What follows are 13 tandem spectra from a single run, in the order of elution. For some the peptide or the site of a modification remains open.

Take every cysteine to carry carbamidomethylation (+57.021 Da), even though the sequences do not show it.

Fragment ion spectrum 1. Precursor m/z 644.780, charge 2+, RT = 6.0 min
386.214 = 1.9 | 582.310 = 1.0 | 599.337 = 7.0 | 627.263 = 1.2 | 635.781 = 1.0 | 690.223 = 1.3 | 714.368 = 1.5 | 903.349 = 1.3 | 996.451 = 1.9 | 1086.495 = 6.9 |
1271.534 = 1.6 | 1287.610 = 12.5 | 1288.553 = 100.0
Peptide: SDENEN[Deamidated]GRPGGR (very likely)
Interpreted peaks:
ion	m/z
y4	386.214
y6-NH3	582.310
y6	599.337
p-H2O(2+)	635.781
b6	690.223
y7	714.368
b8	903.349
y10	1086.495
p	1288.553

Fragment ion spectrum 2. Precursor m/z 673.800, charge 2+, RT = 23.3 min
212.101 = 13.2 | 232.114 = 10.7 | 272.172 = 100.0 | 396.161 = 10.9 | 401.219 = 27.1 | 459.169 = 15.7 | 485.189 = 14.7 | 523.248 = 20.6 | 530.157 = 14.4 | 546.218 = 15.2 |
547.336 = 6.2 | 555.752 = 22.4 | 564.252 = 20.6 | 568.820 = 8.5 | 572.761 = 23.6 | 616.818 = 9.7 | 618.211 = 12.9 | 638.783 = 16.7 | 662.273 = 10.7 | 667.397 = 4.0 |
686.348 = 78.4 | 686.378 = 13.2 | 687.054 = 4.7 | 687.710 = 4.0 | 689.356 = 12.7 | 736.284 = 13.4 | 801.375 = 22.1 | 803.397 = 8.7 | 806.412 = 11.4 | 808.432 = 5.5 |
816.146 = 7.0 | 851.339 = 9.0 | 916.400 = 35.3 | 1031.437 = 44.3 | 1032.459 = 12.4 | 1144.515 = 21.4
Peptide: AMIDDDPSTEPR (near certain)
Interpreted peaks:
ion	m/z
y2	272.172
y3	401.219
int. IDDD	459.169
b5	546.218
y10-NH3(2+)	564.252
y10(2+)	572.761
y6	686.348
y7	801.375
y8	916.400
y9	1031.437
y10	1144.515

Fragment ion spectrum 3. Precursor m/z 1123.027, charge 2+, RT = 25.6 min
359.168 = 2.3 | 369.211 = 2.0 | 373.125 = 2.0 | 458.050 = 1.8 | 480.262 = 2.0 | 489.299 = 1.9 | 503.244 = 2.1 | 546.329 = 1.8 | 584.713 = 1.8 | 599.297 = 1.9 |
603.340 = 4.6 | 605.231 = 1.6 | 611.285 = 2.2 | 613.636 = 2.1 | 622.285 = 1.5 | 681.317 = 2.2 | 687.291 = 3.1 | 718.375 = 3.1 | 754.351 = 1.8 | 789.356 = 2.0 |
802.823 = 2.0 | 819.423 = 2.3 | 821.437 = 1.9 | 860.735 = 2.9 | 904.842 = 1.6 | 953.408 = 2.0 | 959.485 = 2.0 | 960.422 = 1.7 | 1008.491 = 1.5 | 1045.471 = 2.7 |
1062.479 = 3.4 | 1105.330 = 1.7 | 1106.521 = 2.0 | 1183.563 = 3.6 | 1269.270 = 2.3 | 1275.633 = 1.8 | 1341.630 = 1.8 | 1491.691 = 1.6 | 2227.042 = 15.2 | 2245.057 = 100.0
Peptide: VSLNSTNTSSASNYTN[Deamidated]GGTIQK (very likely)
Interpreted peaks:
ion	m/z
y4	489.299
y5	546.329
y7	718.375
y8	819.423
y11	1183.563
y13	1341.630
p	2245.057

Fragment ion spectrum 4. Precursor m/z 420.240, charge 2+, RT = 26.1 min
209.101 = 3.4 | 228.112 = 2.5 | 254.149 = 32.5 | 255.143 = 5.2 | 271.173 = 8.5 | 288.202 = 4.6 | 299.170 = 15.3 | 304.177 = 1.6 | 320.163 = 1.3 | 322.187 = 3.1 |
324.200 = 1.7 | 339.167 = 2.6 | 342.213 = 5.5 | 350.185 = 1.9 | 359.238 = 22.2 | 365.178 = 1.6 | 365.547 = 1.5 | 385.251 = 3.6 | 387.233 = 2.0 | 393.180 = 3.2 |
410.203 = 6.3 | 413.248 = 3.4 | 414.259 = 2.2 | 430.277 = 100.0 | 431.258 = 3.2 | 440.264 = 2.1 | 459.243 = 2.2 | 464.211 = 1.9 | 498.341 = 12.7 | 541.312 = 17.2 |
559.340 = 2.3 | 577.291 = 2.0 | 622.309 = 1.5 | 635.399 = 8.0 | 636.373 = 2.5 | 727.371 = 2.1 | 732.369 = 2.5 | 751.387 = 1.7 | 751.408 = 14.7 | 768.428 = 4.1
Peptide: AD[Dehydrated]LQAALR (very likely)
Interpreted peaks:
ion	m/z
a3	254.149
y2-NH3	271.173
y2	288.202
int. D[Dehydrated]LQ	339.167
y3-NH3	342.213
y3	359.238
b4-NH3	393.180
b4	410.203
y4-NH3	413.248
y4	430.277
b5-NH3	464.211
y5-NH3	541.312
y7-NH3	751.408
y7	768.428

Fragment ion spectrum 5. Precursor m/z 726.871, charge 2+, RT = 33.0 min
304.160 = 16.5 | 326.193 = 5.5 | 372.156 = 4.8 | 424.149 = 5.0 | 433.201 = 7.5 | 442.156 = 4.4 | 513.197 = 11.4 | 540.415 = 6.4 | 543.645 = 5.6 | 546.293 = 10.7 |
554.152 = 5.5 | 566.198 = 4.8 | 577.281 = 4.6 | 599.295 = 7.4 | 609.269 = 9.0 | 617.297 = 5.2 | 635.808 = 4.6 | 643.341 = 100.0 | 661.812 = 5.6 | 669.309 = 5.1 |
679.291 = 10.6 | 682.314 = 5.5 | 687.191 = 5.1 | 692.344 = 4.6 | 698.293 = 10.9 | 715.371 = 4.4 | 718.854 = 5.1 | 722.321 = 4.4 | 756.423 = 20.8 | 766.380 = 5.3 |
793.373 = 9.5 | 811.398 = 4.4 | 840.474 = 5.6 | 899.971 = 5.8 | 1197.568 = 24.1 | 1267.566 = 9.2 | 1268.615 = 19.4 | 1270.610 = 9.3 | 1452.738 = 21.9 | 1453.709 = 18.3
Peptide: AIANDET[Dehydrated]LPLEER (toss-up); AIAND[Dehydrated]ETLPLEER (long shot); AIANDE[Dehydrated]TLPLEER (long shot)
Interpreted peaks under the best match:
ion	m/z
y2	304.160
y3	433.201
int. NDET[Dehydrated]	442.156
y4	546.293
y10(2+)	599.295
y5	643.341
y6	756.423
b8-NH3	793.373
y10	1197.568
y11	1268.615
p	1452.738

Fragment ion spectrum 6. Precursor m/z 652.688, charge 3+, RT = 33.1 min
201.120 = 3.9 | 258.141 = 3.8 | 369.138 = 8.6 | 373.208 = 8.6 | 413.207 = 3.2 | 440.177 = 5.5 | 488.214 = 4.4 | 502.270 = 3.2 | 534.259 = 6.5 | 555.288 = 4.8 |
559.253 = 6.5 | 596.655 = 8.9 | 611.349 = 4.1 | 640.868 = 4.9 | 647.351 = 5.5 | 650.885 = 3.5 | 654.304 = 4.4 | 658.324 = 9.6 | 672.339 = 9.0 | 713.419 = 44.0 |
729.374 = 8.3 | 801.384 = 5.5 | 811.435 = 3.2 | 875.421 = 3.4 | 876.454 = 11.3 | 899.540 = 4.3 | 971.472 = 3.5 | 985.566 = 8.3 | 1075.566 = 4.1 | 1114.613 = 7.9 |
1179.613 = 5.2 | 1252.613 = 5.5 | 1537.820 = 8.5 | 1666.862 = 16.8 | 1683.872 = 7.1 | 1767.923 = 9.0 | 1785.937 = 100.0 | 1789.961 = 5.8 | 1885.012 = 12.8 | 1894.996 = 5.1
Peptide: AVFT[Dehydrated]EQALESGKPAAVVEK (long shot); AVFTE[Dehydrated]QALESGKPAAVVEK (long shot)
Interpreted peaks under the best match:
ion	m/z
y2-H2O	258.141
int. FT[Dehydrated]EQ	488.214
y13-H2O(2+)	640.868
b6	658.324
y7	713.419
y16-NH3(2+)	811.435
b9	971.472
y10	985.566
y11	1114.613
y15-H2O	1537.820
y17-H2O	1767.923
y17	1785.937
y18	1885.012

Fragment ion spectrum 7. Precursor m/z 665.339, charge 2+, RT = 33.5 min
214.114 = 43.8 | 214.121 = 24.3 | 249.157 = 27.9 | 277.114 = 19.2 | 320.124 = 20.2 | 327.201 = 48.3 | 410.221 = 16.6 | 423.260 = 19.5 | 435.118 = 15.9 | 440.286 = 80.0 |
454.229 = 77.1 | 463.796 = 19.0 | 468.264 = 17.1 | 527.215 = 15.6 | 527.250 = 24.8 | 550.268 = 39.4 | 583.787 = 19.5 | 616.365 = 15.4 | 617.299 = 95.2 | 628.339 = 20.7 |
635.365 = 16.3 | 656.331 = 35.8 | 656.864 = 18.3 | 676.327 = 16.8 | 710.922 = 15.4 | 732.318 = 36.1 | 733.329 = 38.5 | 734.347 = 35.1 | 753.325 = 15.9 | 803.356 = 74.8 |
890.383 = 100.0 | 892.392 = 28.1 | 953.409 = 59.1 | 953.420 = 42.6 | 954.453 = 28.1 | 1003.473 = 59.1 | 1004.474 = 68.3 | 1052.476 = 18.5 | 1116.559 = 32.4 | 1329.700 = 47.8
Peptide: NVLLSAN[Deamidated]YSYGK (near certain)
Interpreted peaks:
ion	m/z
b2	214.121
b3	327.201
b4-NH3	423.260
b4	440.286
y4	454.229
y10-NH3(2+)	550.268
y5	617.299
p-H2O(2+)	656.331
y6	732.318
y7	803.356
y8	890.383
y9	1003.473
y9 M+1	1004.474
y10	1116.559

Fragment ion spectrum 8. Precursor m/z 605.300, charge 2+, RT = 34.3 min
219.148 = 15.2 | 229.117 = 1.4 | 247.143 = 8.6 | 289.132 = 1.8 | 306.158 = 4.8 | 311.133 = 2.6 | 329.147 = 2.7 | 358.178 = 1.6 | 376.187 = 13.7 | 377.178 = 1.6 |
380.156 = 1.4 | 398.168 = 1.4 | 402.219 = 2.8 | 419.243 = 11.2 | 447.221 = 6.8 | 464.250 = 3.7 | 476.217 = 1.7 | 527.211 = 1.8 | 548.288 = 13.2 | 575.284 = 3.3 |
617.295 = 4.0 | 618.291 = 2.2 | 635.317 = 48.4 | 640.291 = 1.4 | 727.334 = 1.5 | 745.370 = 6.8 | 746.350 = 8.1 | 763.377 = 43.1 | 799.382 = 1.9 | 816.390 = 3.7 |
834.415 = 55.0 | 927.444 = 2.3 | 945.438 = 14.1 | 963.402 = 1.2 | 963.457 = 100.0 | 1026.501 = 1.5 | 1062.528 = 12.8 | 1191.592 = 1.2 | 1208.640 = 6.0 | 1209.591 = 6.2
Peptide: FVEAQSELMR (near certain)
Interpreted peaks:
ion	m/z
a2	219.148
int. VE	229.117
b2	247.143
y2-NH3	289.132
y2	306.158
int. EAQ-H2O	311.133
int. EAQ	329.147
b3-H2O	358.178
b3	376.187
y3-NH3	402.219
y3	419.243
b4	447.221
y4	548.288
b5	575.284
y5-NH3	618.291
y5	635.317
y6-H2O	745.370
y6-NH3	746.350
y6	763.377
y7	834.415
y8-H2O	945.438
y8	963.457
y9	1062.528
p	1209.591

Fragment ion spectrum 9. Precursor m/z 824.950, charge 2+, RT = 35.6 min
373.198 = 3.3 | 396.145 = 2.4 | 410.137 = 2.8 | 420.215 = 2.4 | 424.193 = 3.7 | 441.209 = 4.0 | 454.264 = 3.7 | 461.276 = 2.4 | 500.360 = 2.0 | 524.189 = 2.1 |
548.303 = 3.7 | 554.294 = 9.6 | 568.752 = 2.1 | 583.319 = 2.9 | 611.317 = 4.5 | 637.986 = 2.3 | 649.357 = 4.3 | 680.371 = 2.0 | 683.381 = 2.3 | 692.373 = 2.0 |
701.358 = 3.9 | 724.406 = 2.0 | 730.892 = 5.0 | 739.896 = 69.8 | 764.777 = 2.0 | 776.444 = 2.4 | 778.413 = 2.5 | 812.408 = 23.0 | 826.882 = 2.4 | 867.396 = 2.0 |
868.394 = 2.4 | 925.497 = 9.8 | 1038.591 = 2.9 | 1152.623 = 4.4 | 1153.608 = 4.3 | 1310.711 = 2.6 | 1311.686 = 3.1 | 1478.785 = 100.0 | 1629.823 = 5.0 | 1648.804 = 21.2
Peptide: GIPAGTNIIYTSSVAGK (near certain)
Interpreted peaks:
ion	m/z
int. PAGTN	441.209
y5	461.276
y6	548.303
int. PAGTNI	554.294
a7	583.319
b7	611.317
y7	649.357
b8	724.406
y15-H2O(2+)	730.892
y15(2+)	739.896
y8	812.408
y9	925.497
y10	1038.591
y11	1152.623
y13	1310.711
y15	1478.785

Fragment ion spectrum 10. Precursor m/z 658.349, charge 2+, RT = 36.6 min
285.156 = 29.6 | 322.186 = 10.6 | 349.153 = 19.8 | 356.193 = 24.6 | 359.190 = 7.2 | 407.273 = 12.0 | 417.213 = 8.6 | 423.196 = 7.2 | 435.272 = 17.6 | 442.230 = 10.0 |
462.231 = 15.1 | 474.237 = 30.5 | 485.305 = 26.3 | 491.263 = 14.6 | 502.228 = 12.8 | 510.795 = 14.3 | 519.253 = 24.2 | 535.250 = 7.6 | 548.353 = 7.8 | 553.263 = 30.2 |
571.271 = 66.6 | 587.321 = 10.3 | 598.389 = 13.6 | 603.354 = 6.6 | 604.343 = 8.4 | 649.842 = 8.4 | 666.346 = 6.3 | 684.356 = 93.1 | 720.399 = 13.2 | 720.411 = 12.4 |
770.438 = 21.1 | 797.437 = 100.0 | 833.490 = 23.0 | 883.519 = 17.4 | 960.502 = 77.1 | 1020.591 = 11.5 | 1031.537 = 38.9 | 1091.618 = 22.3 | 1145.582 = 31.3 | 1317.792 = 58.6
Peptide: GLNAYILET[Dehydrated]PDK (likely); GLNAYILE[Dehydrated]TPDK (long shot)
Interpreted peaks under the best match:
ion	m/z
b3	285.156
int. NAY	349.153
b4	356.193
y3	359.190
y4	442.230
int. LNAY	462.231
a5	491.263
b5-NH3	502.228
b5	519.253
y5-H2O	553.263
y5	571.271
p-NH3(2+)	649.842
y6-H2O	666.346
y6	684.356
y7	797.437
y8	960.502
y9	1031.537
y10	1145.582

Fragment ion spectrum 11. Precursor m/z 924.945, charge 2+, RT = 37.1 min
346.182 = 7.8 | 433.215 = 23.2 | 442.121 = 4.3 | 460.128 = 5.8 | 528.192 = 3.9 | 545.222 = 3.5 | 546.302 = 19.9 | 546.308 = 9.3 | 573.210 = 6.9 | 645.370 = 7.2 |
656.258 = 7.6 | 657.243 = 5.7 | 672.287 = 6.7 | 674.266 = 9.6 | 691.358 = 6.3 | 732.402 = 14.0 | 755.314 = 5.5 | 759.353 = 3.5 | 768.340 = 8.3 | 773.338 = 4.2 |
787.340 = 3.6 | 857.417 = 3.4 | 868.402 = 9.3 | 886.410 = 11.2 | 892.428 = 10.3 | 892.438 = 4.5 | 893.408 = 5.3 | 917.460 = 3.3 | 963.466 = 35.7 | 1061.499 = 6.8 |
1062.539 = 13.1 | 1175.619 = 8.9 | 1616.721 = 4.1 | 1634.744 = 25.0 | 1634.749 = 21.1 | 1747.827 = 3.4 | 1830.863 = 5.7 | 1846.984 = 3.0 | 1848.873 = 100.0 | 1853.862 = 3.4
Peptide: TIN[Deamidated]DNDLVACSVLSGNR (likely); TINDN[Deamidated]DLVACSVLSGNR (long shot)
Interpreted peaks under the best match:
ion	m/z
y3	346.182
y4	433.215
int. N[Deamidated]DND	460.128
y5	546.302
y6	645.370
b6-H2O	656.258
b6-NH3	657.243
b6	674.266
y7	732.402
a7	759.353
b7	787.340
b8-H2O	868.402
b8	886.410
y8	892.428
y9	963.466
y10	1062.539
y11	1175.619
y15-H2O	1616.721
y15	1634.744
y16	1747.827
p	1848.873

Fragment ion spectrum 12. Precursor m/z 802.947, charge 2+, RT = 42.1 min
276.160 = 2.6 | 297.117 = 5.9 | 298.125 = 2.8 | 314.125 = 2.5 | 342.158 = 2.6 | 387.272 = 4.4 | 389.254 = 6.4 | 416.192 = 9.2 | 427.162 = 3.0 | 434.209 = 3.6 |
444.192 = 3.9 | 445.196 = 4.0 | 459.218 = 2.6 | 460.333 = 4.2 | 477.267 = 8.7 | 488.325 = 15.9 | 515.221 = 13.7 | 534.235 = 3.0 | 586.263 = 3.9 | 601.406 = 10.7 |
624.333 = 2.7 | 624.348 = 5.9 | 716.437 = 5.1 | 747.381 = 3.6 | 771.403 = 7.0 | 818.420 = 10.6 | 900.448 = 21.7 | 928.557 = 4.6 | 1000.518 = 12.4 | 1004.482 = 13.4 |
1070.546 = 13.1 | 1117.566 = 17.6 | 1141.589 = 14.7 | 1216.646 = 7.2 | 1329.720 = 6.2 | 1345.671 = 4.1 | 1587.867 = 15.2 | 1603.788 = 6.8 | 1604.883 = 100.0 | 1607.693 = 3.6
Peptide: KFLVIDAAMNDLVR (near certain)
Interpreted peaks:
ion	m/z
y3	387.272
b3	389.254
b4	488.325
b5	601.406
b6	716.437
y6	747.381
y7	818.420
y9	1004.482
y10	1117.566
y11	1216.646
y12	1329.720
p	1604.883

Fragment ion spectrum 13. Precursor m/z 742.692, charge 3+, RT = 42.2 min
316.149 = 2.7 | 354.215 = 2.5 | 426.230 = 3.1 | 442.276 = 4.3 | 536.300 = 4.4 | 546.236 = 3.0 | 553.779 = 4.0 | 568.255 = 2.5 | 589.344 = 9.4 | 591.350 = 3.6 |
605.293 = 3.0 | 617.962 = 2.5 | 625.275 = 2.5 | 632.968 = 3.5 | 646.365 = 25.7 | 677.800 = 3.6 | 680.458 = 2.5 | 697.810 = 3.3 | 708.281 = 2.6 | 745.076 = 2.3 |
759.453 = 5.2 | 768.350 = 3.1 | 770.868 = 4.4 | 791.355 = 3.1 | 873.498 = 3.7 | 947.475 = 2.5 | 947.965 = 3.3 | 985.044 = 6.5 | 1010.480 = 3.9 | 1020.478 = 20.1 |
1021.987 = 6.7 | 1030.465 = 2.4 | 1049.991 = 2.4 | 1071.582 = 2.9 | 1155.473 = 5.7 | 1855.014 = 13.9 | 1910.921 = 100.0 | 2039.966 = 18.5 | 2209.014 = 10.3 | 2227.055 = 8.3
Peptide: no confident match

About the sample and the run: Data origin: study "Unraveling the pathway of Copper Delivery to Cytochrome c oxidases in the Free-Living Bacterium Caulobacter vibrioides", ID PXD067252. The sample analysed here came from Caulobacter vibrioides NA1000. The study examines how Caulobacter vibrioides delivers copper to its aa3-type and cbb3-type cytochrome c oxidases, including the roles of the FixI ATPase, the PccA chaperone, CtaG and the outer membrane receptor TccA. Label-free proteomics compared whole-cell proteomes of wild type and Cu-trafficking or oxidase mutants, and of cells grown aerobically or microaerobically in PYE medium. Digest: trypsin. Recorded on timsTOF Pro.